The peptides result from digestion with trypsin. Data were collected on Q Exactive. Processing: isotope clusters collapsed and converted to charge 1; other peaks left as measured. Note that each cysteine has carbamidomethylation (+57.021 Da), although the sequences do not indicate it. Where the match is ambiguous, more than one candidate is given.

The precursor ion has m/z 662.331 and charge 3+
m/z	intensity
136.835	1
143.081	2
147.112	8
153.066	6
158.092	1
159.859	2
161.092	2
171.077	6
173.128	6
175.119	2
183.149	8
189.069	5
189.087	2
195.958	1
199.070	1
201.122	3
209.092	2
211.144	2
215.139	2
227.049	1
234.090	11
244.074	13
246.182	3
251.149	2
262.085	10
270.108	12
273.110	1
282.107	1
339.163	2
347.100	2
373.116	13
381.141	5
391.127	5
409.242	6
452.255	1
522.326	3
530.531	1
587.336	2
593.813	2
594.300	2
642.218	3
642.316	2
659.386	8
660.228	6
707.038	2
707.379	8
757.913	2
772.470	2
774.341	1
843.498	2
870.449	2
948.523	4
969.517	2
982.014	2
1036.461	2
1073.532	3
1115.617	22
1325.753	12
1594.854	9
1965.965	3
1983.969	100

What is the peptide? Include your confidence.
CTEPGDPLGGSAAIHLYVK (confidence 0.99)

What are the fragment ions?
147.112,y1
234.090,a2
244.074,b2-H2O
246.182,y2
262.085,b2
270.108,PGD internal
373.116,b3-H2O
391.127,b3
409.242,y3
522.326,y4
642.218,b6-H2O
659.386,y5
660.228,b6
772.470,y6
843.498,y7
1115.617,y11
1325.753,y13
1594.854,y16

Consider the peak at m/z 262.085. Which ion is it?
Peak at m/z 262.085, assigned b2: the first 2 residues (CT), charge 1+.

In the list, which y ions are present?
y1, y2, y3, y4, y5, y6, y7, y11, y13 and y16.

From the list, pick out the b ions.
b2, b3 and b6.